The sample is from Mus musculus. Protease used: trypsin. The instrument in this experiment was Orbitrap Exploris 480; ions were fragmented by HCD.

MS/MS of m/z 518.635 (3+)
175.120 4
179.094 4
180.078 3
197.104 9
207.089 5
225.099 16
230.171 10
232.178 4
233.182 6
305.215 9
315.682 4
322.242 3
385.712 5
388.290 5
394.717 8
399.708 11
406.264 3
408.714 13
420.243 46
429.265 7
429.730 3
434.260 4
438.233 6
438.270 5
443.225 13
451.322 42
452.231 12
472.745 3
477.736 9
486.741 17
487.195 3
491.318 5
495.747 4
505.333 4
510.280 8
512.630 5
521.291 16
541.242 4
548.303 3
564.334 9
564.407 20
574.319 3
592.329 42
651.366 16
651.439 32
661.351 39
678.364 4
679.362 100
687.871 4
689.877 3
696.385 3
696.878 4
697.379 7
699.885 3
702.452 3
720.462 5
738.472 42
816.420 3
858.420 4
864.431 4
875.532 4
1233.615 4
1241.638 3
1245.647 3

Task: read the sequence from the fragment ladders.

With a charge of 3+, the precursor at m/z 518.635 amounts to 1552.883 Da as a neutral molecule.

The y ions, taken from the C-terminus, build up from water plus a proton (19.018):
y1 451.322: +432.304 = K(+304.21)
y2 564.407: +113.085 = L/I
y3 651.439: +87.032 = S
y4 738.472: +87.033 = S
y5 875.532: +137.060 = H
Between the last y ion and the whole peptide (MH+): 678.36 = an unassigned stretch

b series, N-terminal end first, starting from the mass of a proton (1.007):
b1 420.243: +419.236 = D with the terminal +304.21
b2 521.291: +101.048 = T
b3 592.329: +71.038 = A
b4 679.362: +87.033 = S
b5 816.420: +137.058 = H

Result: [TMTpro]-DTASHSSLK[TMTpro], 1552.871 Da (calculated). Caveat: nothing in these steps tells L from I.

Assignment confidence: 99%
Fragment ions: 451.322 [y1], 564.407 [y2], 651.439 [y3], 738.472 [y4], 875.532 [y5], 438.270 [y5 2+], 420.243 [b1], 521.291 [b2], 592.329 [b3], 679.362 [b4], 816.420 [b5], 408.714 [b5 2+], 452.231 [b6 2+], 495.747 [b7 2+], 720.462 [y4-H2O], 429.265 [y5-H2O 2+], 574.319 [b3-H2O], 661.351 [b4-H2O], 399.708 [b5-H2O 2+], 443.225 [b6-H2O 2+], 486.741 [b7-H2O 2+], 564.334 [a3], 651.366 [a4], 512.630 [prec-H2O 3+], 197.104 [internal-SH-CO], 207.089 [internal-SH-H2O], 225.099 [internal-SH], 305.215 [whole tag]